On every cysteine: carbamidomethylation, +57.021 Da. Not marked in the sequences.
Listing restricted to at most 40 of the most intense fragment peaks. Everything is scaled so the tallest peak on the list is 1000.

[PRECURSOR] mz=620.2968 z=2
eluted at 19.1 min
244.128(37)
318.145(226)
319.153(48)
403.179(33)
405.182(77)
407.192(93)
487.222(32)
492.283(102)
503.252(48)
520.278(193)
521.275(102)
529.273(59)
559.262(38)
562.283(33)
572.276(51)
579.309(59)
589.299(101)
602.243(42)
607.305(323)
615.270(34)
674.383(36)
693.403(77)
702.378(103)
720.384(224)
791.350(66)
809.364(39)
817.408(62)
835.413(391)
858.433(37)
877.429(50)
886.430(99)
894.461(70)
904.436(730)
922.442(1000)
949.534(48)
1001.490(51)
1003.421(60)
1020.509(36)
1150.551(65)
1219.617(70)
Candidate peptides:
1. KDYISIDSPMA 99%
Mods: none; Elemental formula: C54H86N12O19S; Precursor error: -5.0 ppm; Cleavage: one end was not made by the enzyme
Fragment assignments: 244.128 (b2); 318.145 (y3); 403.179 (internal SIDS); 405.182 (y4); 407.192 (b3); 503.252 (b4-NH3); 520.278 (b4); 579.309 (a5); 589.299 (b5-H2O); 607.305 (b5); 615.270 (y6-H2O); 702.378 (b6-H2O); 720.384 (b6); 817.408 (b7-H2O); 835.413 (b7); 904.436 (b8-H2O); 922.442 (b8); 1001.490 (b9-H2O); 1150.551 (b10)

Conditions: Proteins were digested with trypsin. What were the spectra measured on? timsTOF Pro.